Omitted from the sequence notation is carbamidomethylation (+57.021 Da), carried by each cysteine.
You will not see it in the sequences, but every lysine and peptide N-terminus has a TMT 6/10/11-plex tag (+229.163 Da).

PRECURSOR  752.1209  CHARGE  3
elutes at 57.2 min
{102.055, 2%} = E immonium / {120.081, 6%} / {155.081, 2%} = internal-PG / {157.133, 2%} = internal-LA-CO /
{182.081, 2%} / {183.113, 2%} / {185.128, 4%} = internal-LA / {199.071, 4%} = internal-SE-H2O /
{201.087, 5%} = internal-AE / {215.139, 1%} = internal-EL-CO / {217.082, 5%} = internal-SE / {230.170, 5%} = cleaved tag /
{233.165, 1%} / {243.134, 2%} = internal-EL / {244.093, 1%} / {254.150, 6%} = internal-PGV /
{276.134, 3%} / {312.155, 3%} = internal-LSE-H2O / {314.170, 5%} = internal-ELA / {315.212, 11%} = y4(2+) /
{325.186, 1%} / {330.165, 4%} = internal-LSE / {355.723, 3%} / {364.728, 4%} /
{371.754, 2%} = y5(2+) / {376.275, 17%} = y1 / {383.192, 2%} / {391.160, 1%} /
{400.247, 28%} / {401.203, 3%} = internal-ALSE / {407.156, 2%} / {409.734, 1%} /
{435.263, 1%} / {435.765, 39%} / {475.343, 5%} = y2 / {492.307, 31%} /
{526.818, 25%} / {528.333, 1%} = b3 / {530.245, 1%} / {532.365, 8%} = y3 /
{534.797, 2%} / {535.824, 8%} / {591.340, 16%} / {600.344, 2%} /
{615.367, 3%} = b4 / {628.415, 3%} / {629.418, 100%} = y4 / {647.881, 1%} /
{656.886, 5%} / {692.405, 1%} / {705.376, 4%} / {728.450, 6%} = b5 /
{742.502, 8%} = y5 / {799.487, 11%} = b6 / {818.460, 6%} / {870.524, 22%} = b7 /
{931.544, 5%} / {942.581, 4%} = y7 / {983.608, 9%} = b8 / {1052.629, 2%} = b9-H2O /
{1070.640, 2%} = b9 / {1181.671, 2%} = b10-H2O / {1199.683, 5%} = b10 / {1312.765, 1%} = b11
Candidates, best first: {"LNASLAALSELAELPGVK": "very high"}
Chemical formula: C96[13C]8H178N22[15N]2O30; Theoretical neutral mass: 2253.3350 Da; Share of listed intensity explained: 56%; Bond coverage: 14 of 17; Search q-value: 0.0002; Neutral mass: 2253.341 Da; Residues the ladder does not order: L1-A3, A12-E13

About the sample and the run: The material is from Oceanidesulfovibrio marinus. Recorded for this sample: run type: fraction series; strain: CS1; material: cells. The protein sample was treated with trypsin for digestion. Tandem mass spectra were obtained on Q Exactive Plus by means of HCD fragmentation.